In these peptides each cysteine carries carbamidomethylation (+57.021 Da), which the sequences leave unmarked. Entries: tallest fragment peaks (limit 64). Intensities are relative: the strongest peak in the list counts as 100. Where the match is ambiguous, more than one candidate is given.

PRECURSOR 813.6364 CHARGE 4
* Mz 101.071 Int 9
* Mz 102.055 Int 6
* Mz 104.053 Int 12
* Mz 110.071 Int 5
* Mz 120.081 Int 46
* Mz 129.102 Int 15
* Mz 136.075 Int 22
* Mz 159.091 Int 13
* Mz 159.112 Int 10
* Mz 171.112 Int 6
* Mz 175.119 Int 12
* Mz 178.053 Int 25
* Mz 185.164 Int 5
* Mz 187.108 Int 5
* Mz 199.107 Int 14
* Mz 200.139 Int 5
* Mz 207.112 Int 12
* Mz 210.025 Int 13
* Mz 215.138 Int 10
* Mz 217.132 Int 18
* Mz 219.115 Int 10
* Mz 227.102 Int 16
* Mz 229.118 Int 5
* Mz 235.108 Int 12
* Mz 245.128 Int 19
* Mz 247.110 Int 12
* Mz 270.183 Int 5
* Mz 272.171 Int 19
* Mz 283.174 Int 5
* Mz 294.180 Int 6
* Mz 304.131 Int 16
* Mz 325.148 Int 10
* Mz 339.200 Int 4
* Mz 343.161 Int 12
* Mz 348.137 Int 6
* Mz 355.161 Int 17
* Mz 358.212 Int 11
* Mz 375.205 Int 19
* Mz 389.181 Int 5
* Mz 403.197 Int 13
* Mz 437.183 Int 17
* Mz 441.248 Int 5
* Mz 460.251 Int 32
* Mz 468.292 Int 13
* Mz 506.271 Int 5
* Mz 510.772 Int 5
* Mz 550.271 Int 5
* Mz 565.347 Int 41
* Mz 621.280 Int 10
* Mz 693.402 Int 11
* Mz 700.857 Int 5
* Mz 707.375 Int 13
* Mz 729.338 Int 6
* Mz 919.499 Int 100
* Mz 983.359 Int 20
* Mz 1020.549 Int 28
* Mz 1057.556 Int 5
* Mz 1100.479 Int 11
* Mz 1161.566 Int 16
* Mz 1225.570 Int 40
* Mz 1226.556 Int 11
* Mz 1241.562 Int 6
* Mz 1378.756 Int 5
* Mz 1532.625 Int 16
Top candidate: FSMAIPSHEDSGSGEPTGSPFLTPEQPPVPR, probability 90%
Precursor mass error: -2.3 ppm
Bond coverage: 11 of 30
Protein match: PGC-1 and ERR-induced regulator in muscle protein 1 (Perm1, Q149B8)
Residues: 512-542
Protein's organism: Mus musculus
Neutral mass: 3250.516 Da
Order not shown by the fragments: F1-S2, M3-A4, P6-E15, P16-L22, P24-E25, P28-V29
Assigned peaks: 101.071 imm Q, 102.055 imm E, 104.053 imm M, 110.071 imm H, 120.081 imm F, 171.112 int(PT-28), 175.119 y1, 199.107 int(PT), 207.112 a2, 215.138 int(LT), 217.132 int(PF-28), 227.102 int(EP), 235.108 b2, 245.128 int(PF), 272.171 y2, 283.174 y5^2, 294.180 int(PPV), 343.161 int(PTGS), 348.137 b3-18, 355.161 int(PEQ), 358.212 int(PFL), 389.181 int(GSPF), 403.197 int(SMAI), 437.183 b4, 460.251 y8^2, 468.292 y4, 510.772 y9^2, 550.271 b5, 565.347 y5, 693.402 y6, 919.499 y8, 1020.549 y9, 1532.625 b15

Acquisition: The study's record names Homo sapiens and Mus musculus. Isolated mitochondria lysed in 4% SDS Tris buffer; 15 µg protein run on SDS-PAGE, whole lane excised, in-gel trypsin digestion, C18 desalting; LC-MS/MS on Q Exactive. Recorded for this sample: material: heart; time: adult (90 days); extract: mitochondria-enriched protein extract. Digestion was done with trypsin. Note that the instrument was Q Exactive.